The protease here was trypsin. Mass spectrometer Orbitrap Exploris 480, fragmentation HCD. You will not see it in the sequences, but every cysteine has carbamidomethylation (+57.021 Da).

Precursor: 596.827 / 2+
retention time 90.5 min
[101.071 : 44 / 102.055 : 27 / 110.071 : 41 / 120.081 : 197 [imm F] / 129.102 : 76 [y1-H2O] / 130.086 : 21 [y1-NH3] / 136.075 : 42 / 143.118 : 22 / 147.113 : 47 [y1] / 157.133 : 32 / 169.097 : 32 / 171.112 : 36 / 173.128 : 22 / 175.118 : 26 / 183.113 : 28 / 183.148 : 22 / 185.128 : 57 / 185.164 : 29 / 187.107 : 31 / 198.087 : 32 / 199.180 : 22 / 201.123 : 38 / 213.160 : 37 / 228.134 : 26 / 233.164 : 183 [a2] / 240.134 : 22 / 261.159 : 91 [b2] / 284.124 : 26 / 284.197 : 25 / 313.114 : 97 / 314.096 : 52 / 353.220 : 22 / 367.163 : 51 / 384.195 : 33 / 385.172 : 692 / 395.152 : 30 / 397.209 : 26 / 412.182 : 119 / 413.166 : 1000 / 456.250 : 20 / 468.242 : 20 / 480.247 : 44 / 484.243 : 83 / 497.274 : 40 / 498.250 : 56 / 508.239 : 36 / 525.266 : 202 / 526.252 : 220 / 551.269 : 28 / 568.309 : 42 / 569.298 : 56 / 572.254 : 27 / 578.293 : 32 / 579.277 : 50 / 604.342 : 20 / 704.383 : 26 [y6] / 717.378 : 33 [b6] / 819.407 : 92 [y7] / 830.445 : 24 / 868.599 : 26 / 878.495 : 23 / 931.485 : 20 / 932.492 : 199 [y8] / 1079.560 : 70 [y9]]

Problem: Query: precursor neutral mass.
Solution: The calculation (m/z − 1.00728) × 2 returns 1191.639 Da.

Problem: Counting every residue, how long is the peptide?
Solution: Residues: 10.

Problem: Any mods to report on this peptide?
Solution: No modification to report.

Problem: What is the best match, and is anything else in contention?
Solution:
* IFLDDLDITK: high, 99%

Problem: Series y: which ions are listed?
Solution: y1, y6, y7, y8 and y9.

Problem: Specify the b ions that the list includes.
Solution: b2 and b6.

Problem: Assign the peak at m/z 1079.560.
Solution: mz=1079.560; ion=y9; description=the last 9 residues (FLDDLDITK), charge 1+